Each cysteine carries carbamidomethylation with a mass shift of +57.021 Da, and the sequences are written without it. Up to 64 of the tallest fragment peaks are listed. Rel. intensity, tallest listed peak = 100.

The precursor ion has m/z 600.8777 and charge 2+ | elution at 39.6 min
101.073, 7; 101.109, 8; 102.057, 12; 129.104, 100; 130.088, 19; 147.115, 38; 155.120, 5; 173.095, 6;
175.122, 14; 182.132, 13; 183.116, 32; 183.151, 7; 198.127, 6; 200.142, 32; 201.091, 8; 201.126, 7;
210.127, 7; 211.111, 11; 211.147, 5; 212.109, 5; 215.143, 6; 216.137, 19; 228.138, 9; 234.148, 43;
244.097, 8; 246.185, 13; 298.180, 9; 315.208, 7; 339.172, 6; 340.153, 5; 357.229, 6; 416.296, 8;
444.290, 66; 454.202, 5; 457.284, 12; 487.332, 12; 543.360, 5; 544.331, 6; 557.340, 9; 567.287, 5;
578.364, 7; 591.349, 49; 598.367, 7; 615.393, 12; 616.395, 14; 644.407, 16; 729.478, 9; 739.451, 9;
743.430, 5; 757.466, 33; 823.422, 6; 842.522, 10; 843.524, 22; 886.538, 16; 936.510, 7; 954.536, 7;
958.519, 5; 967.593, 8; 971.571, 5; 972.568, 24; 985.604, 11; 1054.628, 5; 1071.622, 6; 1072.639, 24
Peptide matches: {"KSVEITVPISK": "90%"}
Theoretical neutral mass: 1199.7125 Da
Explained intensity: 47%
Backbone bonds with an ion: 8 of 10
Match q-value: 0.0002
Precursor neutral mass: 1199.741 Da
Order taken from the database: E4-I5, P8-I9
Fragment assignments: 147.115 (y1) | 234.148 (y2) | 444.290 (y4) | 543.360 (y5) | 644.407 (y6) | 886.538 (y8) | 985.604 (y9) | 1072.639 (y10) | 216.137 (b2) | 315.208 (b3) | 557.340 (b5) | 967.593 (b9) | 1054.628 (b10) | 129.104 (y1-H2O) | 130.088 (y1-NH3) | 198.127 (b2-H2O) | 298.180 (b3-NH3) | 739.451 (b7-H2O) | 101.109 (a1) | 102.057 (imm(E))

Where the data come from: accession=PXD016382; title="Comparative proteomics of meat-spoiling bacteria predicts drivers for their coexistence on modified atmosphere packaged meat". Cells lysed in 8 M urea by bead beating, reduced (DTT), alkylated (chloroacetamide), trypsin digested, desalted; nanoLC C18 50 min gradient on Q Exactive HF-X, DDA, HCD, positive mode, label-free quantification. Conditions of this sample: material: bacterial cells; medium: meat simulation medium; time: exponential growth phase. Protease for the digest: trypsin. Tandem mass spectra were obtained on Q Exactive HF-X by means of HCD fragmentation.